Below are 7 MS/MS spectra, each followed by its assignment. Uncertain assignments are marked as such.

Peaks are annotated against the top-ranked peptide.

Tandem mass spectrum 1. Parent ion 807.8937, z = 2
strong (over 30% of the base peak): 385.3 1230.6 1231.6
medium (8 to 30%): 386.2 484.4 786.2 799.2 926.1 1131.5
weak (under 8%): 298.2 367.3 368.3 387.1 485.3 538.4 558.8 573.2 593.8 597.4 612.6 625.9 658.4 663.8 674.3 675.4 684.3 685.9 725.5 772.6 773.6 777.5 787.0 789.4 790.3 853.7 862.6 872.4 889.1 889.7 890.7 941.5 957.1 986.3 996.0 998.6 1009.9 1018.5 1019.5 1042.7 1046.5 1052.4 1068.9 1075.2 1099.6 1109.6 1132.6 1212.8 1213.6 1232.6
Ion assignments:
mz,ion
368.3,y3-NH3
385.3,y3
386.2,y3 isotope
484.4,y4
485.3,y4 isotope
573.2,b5
674.3,b6
675.4,b6 isotope
725.5,y6
799.2,parent-H2O++
872.4,b8-H2O
941.5,y8
1018.5,b9
1019.5,b9 isotope
1042.7,y9
1131.5,b10
1132.6,b10 isotope
1230.6,b11
1231.6,b11 isotope
Putative peptide: (pyro)-QAM(ox)NETSEQLVPIR
Chance of being right: 0.90
Other contenders: nothing close
Share of listed intensity explained: 73%; Residues the ladder does not order: Q1-E5, S7-E8, P12-R14

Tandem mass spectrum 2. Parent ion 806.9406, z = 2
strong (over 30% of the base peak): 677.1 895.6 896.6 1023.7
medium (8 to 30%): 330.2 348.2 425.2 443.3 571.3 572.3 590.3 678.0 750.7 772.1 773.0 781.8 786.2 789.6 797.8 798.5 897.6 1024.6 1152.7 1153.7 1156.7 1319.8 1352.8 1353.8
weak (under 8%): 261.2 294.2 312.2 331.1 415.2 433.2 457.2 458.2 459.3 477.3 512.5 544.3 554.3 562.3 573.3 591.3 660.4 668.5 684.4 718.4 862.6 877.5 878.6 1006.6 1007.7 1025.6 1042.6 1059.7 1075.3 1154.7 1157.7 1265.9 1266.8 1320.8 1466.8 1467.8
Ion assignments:
mz,ion
261.2,b2
294.2,y2
330.2,b3-H2O
348.2,b3
443.3,b4-H2O
457.2,y3
512.5,y8++
554.3,y4-NH3
571.3,y4
572.3,b5-H2O
573.3,b5-H2O isotope
590.3,b5
591.3,b5 isotope
660.4,b11++
677.1,y11++
684.4,y5
718.4,b6
750.7,y12++
797.8,parent-H2O++
878.6,y7-NH3
895.6,y7
896.6,y7 isotope
1006.6,y8-NH3
1007.7,y8-NH3 isotope
1023.7,y8
1042.6,b9
1152.7,y9
1156.7,b10
1157.7,b10 isotope
1265.9,y10
1266.8,y10 isotope
1319.8,b11
1320.8,b11 isotope
1352.8,y11
1466.8,b12
1467.8,b12 isotope
Putative peptide: LFSLEKPNLNYFK
Chance of being right: 0.99
Other contenders: nothing close
Share of listed intensity explained: 66%; Residues the ladder does not order: P7-N8

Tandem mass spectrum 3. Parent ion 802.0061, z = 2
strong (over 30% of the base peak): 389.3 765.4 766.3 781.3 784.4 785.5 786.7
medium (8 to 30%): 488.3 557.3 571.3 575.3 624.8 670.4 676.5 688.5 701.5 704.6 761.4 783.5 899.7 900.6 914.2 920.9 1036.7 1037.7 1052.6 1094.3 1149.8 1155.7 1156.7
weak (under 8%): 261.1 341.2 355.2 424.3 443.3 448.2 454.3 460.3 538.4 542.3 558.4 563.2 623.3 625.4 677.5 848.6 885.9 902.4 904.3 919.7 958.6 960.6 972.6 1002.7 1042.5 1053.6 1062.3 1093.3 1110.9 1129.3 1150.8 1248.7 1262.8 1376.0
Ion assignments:
mz,ion
575.3,y10++
676.5,a6
688.5,y12++
704.6,b6
899.7,y8
1036.7,y9
1037.7,y9 isotope
1149.8,y10
1150.8,y10 isotope
1262.8,y11
1376.0,y12
Putative peptide: VQLLLHINSILLAR
Chance of being right: 0.99
Other contenders: nothing close
Share of listed intensity explained: 16%; Residues the ladder does not order: V1-Q2, I7-R14

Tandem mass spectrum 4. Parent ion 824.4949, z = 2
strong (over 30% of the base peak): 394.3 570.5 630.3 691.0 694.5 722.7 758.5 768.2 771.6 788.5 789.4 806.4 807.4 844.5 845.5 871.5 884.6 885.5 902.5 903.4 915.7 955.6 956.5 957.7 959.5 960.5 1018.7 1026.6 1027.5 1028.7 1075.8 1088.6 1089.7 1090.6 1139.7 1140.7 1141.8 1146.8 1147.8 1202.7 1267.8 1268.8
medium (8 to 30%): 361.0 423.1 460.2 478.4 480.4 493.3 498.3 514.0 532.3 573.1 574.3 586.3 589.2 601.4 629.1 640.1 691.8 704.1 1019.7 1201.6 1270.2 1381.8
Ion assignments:
mz,ion
574.3,y9++
629.1,y10-H2O++
630.3,b5 or y5
694.5,y11++
758.5,y6
768.2,y12++
871.5,y7
1018.7,y8
1019.7,y8 isotope
1146.8,y9
1147.8,y9 isotope
Putative peptide: IFLQQFLQELLKK
Chance of being right: 0.90
Other contenders: nothing close
Share of listed intensity explained: 16%; Residues the ladder does not order: L3-Q4, Q8-K13

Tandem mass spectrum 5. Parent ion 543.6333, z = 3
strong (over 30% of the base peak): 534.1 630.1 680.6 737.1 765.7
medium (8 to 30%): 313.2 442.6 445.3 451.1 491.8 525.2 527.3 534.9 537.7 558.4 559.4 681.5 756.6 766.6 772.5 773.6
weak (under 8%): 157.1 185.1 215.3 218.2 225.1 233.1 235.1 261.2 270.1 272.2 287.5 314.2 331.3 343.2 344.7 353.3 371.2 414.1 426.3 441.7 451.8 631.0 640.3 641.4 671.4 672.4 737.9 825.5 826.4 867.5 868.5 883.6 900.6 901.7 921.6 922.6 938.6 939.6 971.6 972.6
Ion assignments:
mz,ion
157.1,b2
218.2,y2
270.1,b3
344.7,y6++
371.2,b4
491.8,y13+++
537.7,parent-H2O+++
630.1,y11++
680.6,y12++
737.1,y13++
756.6,y14-H2O++
765.7,y14++
Putative peptide: VGLTLDNIDDINKAK
Chance of being right: 0.99
Other contenders: nothing close
Share of listed intensity explained: 50%; Residues the ladder does not order: L5-D9, D10-K13, A14-K15

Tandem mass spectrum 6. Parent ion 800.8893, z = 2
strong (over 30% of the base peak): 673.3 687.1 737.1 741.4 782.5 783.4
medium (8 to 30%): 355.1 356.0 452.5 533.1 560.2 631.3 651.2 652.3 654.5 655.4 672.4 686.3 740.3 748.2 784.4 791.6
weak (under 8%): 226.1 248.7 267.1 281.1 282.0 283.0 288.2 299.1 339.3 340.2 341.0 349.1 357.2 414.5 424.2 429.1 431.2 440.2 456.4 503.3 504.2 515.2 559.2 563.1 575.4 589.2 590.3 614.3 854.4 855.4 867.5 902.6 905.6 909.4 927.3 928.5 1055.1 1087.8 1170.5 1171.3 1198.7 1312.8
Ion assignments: none
Putative peptide: unidentified

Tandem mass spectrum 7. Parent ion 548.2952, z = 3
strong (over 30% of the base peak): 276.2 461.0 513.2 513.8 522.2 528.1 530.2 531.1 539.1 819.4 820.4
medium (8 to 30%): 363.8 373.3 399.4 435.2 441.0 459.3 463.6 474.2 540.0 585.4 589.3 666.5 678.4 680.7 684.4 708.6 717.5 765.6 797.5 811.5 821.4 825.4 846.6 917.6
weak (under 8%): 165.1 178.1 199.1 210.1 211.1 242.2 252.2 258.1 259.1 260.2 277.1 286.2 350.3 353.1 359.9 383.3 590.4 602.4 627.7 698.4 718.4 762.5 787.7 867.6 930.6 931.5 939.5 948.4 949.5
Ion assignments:
mz,ion
165.1,b3++
350.3,y6++
363.8,b6++
373.3,y3-NH3
399.4,b7++
459.3,y8++
474.2,b4-H2O
528.1,y9++
589.3,b5
590.4,b5 isotope
797.5,b7
846.6,y7
917.6,y8
Putative peptide: TRAYPHAFIVPDQK
Chance of being right: 0.30
Other contenders: nothing close

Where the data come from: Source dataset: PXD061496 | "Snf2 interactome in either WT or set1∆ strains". This one is from Saccharomyces cerevisiae. The study asks whether the histone H3K4 methyltransferase complex SET1C/COMPASS interacts with and methylates the SWI/SNF remodeler subunit Snf2 in vivo. GFP-tagged Snf2 was affinity-purified with GFP nanobodies from wild-type and set1 deletion yeast strains (three biological replicates each, plus untagged controls), and co-purifying proteins and modifications were identified by LC-MS/MS. The digesting enzyme was trypsin. The mass spectrometer used for acquisition was Orbitrap Fusion. MS2 resolution: low (0.5 m/z tolerance).